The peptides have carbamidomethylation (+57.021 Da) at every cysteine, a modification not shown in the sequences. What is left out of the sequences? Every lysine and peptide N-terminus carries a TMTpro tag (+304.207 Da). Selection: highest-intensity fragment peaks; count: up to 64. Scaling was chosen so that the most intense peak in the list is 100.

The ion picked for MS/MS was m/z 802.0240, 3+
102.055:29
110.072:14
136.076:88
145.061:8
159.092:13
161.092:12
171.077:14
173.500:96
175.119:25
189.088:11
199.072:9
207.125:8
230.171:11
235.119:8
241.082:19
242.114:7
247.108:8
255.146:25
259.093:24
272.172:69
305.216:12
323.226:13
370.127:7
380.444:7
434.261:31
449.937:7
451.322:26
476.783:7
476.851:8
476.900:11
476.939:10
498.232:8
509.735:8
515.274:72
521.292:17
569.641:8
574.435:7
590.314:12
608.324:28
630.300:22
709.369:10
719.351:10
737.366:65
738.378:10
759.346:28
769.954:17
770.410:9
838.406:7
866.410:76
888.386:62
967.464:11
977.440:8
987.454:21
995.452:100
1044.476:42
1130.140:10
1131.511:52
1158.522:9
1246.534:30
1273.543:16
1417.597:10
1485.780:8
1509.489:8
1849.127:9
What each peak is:
y1: 175.119
y2: 272.172
y4: 515.274
y5: 630.300
y6: 759.346
y7: 888.386
y8: 987.454
y9: 1044.476
y10: 1131.511
y11: 1246.534
b1: 434.261
b2: 521.292
b3: 608.324
b4: 737.366
b5: 866.410
b6: 995.452
b7: 1158.522
b8: 1273.543
b10: 1417.597
y2-NH3: 255.146
b3-H2O: 590.314
b4-H2O: 719.351
b6-H2O: 977.440
a4: 709.369
internal SG: 145.061
internal EE-H2O: 241.082
internal EE: 259.093
Imm-E: 102.055
Imm-Y: 136.076
Imm-W: 159.092
whole tag: 305.216
Possible peptides: {"ESSEEEYDSGVEEDGWPR": "90%"}
Modifications: only the fixed ones; Elemental formula: C95[13C]7H147N23[15N]2O42; Backbone bonds with an ion: 16 of 17; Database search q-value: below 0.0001; Protein: ATP-dependent clpX-like chaperone, mitochondrial (Clpx, Q9JHS4); Residues: 610-627; Protein's organism: Mus musculus; Observed mass: 2403.050 Da; Order not fixed by the main ion series: G15-W16

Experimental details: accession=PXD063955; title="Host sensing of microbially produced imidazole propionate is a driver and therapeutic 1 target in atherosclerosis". Origin (species): Mus musculus. The digest was prepared with trypsin. These are HCD spectra acquired on Orbitrap Fusion.